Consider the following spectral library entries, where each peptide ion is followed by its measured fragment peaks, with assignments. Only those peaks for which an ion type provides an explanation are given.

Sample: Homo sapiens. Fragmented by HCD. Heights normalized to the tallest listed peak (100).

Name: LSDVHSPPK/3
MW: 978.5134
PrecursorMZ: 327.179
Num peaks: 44
110.072 34 immonium H
129.102 26 y1-H2O
130.086 11 y1-NH3
147.113 23 y1
157.097 8 int(SP-CO)
173.128 13 a2
175.071 10 int(SD-CO)
185.092 9 int(SP)
195.113 2 int(PP)
201.124 7 b2
203.066 23 int(SD)
209.141 3 int(VH-CO)
225.098 9 int(HS)
226.155 12 y2-H2O
237.135 15 int(VH)
244.166 40 y2
264.134 2 int(SPP-H2O)
274.154 9 y5-H2O++
276.643 2 b5++
282.146 2 int(SPP)
283.158 31 y5++
302.134 3 int(SDV)
306.156 3 int(VHS-H2O)
316.151 2 b3
322.152 4 int(HSP)
323.208 8 y3-H2O
323.687 12 y6-H2O++
324.165 5 int(VHS)
332.692 41 y6++
341.218 91 y3
352.161 8 int(DVH)
381.201 6 y7-H2O++
390.206 17 y7++
410.240 6 y4-H2O
419.207 3 int(HSPP)
424.717 24 y8-H2O++
428.250 60 y4
433.722 100 y8++
439.193 24 int(SDVH)
547.299 14 y5-H2O
565.310 28 y5
646.368 2 y6-H2O
664.377 14 y6
779.411 3 y7
P(correct): 99%

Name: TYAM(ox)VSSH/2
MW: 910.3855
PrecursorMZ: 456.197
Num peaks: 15
110.071 4 immonium H
136.075 19 immonium Y
156.076 25 y1
219.079 3 int(AM(ox))
237.122 100 a2
243.107 10 y2
265.117 11 b2
312.129 3 y3-H2O
318.146 4 b3-H2O
330.138 14 y3
336.152 4 b3
429.208 12 y4
512.242 3 y5-CH4SO
583.277 18 y6-CH4SO
647.278 21 y6
P(correct): 99%

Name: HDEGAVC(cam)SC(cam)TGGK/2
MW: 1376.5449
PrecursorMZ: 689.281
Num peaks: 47
110.072 100 immonium H
129.102 14 y1-H2O
130.086 5 y1-NH3
133.043 4 immonium C(cam)
147.113 9 y1
186.124 4 y2-H2O
187.108 1 y2-NH3
204.135 10 y2
216.098 1 int(TGG)
217.083 1 int(DE-CO)
225.099 1 a2
235.083 5 b2-H2O
245.077 7 int(DE)
253.093 62 b2
261.156 17 y3
302.099 2 int(DEG)
344.193 1 y4-H2O
362.204 14 y4
364.126 16 b3-H2O
373.135 2 int(DEGA)
382.136 10 b3
385.150 1 b7++
439.157 4 b4
482.200 5 a5
510.194 17 b5
522.234 8 y5
581.268 5 a6
591.251 1 b6-H2O
609.264 33 b6
680.273 13 precursor-H2O++
751.283 2 b7-H2O
769.296 38 b7
838.319 1 b8-H2O
856.323 4 b8
868.365 18 y8
939.405 7 y9
996.422 30 y10
998.341 1 b9-H2O
1016.354 3 b9
1099.396 2 b10-H2O
1107.462 9 y11-H2O
1117.405 3 b10
1125.467 41 y11
1174.421 2 b11
1222.482 5 y12-H2O
1231.443 4 b12
1240.494 50 y12
P(correct): 99%

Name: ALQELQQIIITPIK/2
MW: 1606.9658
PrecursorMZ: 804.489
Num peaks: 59
129.102 8 y1-H2O
130.086 6 y1-NH3
147.113 22 y1
157.133 42 a2
183.149 12 int(PI-CO)
185.128 31 b2
199.180 4 int(II-CO)
211.144 11 int(PI)
215.139 5 int(IT)
225.122 5 int(EL-H2O)
227.175 4 int(II)
230.113 8 int(QE-CO)
240.097 9 int(QE-H2O)
242.149 22 int(LQ)
243.133 3 int(EL)
257.124 7 int(QQ)
258.108 40 int(QE)
260.197 8 y2
312.191 4 int(ITP)
313.186 40 b3
339.240 4 y3-H2O
353.181 16 int(LQE-H2O)
355.232 4 int(QII)
357.249 100 y3
370.207 13 int(LQQ)
371.191 29 int(LQE)
414.232 5 a4
424.218 8 b4-H2O
425.201 8 b4-NH3
440.286 8 y4-H2O
442.228 45 b4
458.296 95 y4
483.291 10 int(LQQI)
499.251 10 int(QELQ)
518.327 3 y9-H2O++
527.320 11 a5
537.304 5 b5-H2O
553.366 4 y5-H2O
555.313 19 b5
571.380 33 y5
666.347 3 b6-NH3
683.373 10 b6
684.465 50 y6
703.423 29 y12-H2O++
794.402 4 b7-NH3
797.549 35 y7
811.423 12 b7
908.586 12 y8-NH3
924.515 17 b8
925.616 38 y8
1035.658 5 y9-H2O
1036.641 22 y9-NH3
1053.666 62 y9
1166.749 42 y10
1277.790 4 y11-H2O
1278.767 5 y11-NH3
1295.793 38 y11
1406.824 6 y12-NH3
1423.857 7 y12
P(correct): 99%

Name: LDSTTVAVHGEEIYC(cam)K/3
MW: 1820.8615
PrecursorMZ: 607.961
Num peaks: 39
110.071 28 immonium H
129.102 53 y1-H2O
130.086 22 y1-NH3
133.043 30 immonium C(cam)
136.076 50 immonium Y
147.113 45 y1
171.113 8 int(VA)
201.123 100 a2
209.140 32 int(VH-CO)
229.118 69 b2
237.134 22 int(VH)
272.160 19 int(TVA)
289.134 16 y2-H2O
290.118 11 y2-NH3
298.140 15 b3-H2O
307.143 78 y2
316.115 8 int(GEE)
316.151 8 b3
324.102 16 int(YC(cam))
324.132 7 int(HGE)
373.209 8 int(TTVA)
389.205 7 int(STTV)
453.174 14 y3-NH3
470.206 42 y3
518.231 60 y8++
566.256 22 y4-NH3
567.770 11 y9++
583.293 14 y4
603.290 15 y10++
652.823 16 y11++
703.351 15 y12++
712.332 18 y5
797.391 10 y14++
841.377 9 y6
898.396 75 y7
1035.456 82 y8
1134.529 30 y9
1205.558 50 y10
1304.651 9 y11
P(correct): 99%

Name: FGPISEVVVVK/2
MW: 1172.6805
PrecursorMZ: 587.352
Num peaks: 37
120.082 26 immonium F
127.088 6 int(GP-CO)
129.103 7 y1-H2O
130.087 5 y1-NH3
147.114 11 y1
155.082 11 int(GP)
177.104 6 a2
183.116 2 int(IS-H2O)
183.151 53 int(PI-CO)
199.145 1 int(VV)
201.126 1 int(IS)
205.099 8 b2
211.146 15 int(PI)
228.173 1 y2-H2O
229.120 1 int(EV)
246.183 10 y2
268.169 4 int(GPI)
298.179 3 int(PIS)
298.215 3 int(VVV)
302.152 9 b3
316.152 7 int(SEV)
345.252 9 y3
415.223 12 int(SEVV)
444.321 7 y4
476.301 5 y9-H2O++
485.307 48 y9++
513.819 4 y10++
526.293 4 int(PISEV)
543.390 8 y5
625.360 8 int(PISEVV)
672.433 12 y6
730.385 1 b7
741.455 1 y7-H2O
759.466 100 y7
872.552 21 y8
969.604 14 y9
1026.627 11 y10
P(correct): 99%